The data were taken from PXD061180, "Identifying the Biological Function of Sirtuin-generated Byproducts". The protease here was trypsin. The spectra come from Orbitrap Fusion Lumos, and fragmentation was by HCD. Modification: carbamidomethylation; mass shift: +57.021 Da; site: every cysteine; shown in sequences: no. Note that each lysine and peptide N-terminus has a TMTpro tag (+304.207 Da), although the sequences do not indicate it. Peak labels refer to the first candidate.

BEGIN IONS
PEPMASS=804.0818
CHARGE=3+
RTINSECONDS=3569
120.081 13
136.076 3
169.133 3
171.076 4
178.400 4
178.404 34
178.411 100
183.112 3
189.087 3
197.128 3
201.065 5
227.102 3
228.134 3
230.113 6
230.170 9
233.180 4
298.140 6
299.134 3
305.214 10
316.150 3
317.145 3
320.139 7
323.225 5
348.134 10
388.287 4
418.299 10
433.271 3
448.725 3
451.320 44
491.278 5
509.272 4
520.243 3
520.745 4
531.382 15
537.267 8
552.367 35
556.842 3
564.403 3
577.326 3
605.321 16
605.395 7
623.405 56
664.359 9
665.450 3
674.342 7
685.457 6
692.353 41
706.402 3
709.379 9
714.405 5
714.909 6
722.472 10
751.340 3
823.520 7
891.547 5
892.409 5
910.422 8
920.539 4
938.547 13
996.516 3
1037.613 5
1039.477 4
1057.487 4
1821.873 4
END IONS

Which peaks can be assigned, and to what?
y(1) +K = 451.320 | y(2) +T = 552.367 | y(3) +A = 623.405 | y(4) +V = 722.472 | y(5) +T = 823.520 | y(6) +D = 938.547 | y(7) +V = 1037.613 | b(2) +GE = 491.278 | b(3) +N = 605.321 | b(4) +S = 692.353 | b(5) +W(diox) = 910.422 | b(6) +F = 1057.487 | y(3)-18 = 605.395 | y(6)-18 = 920.539 | b(4)-18 = 674.342 | b(5)-18 = 892.409 | b(6)-18 = 1039.477 | a(3) = 577.326 | a(4) = 664.359 | int. ST-18 = 171.076 | int. ST = 189.087 | int. QV = 228.134 | int. TQ = 230.113 | int. VDT-18 = 298.140 | int. STQ-18 = 299.134 | int. VDT = 316.150 | int. STQ = 317.145 | imm. F = 120.081 | cleaved tag = 305.214

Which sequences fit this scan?
GENSW(diox)FSTQVDTVATK 90%

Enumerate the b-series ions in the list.
b2, b3, b4, b5 and b6.

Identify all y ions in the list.
y1, y2, y3, y4, y5, y6 and y7.

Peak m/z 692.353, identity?
The signal at m/z 692.353 is annotated b(4): the first 4 residues (GENS), charge 1+.